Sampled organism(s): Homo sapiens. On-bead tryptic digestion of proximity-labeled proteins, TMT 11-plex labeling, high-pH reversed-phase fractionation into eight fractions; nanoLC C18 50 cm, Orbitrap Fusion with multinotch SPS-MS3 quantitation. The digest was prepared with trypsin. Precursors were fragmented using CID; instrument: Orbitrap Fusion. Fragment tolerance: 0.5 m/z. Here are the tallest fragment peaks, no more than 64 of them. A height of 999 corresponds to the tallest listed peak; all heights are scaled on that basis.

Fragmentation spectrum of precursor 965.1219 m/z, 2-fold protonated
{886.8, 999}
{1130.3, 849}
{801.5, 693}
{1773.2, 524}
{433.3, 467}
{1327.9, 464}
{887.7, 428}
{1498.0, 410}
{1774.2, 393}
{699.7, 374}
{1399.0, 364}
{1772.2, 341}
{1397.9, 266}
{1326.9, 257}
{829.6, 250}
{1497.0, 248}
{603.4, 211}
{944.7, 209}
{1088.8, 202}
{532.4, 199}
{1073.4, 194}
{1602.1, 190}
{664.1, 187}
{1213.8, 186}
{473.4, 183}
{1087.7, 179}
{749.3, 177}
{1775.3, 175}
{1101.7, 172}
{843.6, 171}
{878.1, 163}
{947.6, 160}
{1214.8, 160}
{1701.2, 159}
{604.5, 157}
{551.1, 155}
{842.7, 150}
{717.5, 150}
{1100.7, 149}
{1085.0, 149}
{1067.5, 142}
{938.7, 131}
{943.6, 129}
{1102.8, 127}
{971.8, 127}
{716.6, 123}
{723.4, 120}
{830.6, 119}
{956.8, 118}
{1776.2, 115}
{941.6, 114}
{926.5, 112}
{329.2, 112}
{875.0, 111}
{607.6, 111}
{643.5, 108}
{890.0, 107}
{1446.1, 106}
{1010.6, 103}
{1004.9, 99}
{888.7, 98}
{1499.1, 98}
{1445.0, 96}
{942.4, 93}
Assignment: (+229.16)-VGVK(+229.16)EELLAVGK(+229.16) [99%]
Modifications: a TMT 6/10/11-plex tag on the N-terminus, a TMT 6/10/11-plex tag on K4 and a TMT 6/10/11-plex tag on K12 | Elemental formula: C80[13C]12H160N17[15N]3O23 | Calculated mass: 1928.2279 Da | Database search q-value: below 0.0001 | Protein match: Proliferation marker protein Ki-67 (MKI67, P46013) | Species: Homo sapiens | Neutral mass: 1928.229 Da | Residues whose order the peaks leave open: G2-V3, G11-K12
Marked peaks:
  433.3 y2
  532.4 y3
  603.4 y4
  716.6 y5
  829.6 y6
  1087.7 y8
  1445.0 y9
  329.2 b1
  842.7 b4
  971.8 b5
  1100.7 b6
  551.1 b6^2+
  1213.8 b7
  607.6 b7^2+
  1326.9 b8
  664.1 b8^2+
  1397.9 b9
  699.7 b9^2+
  1497.0 b10
  749.3 b10^2+
  943.6 a5
  830.6 y6 iso1
  1214.8 b7 iso1
  1446.1 y9 iso1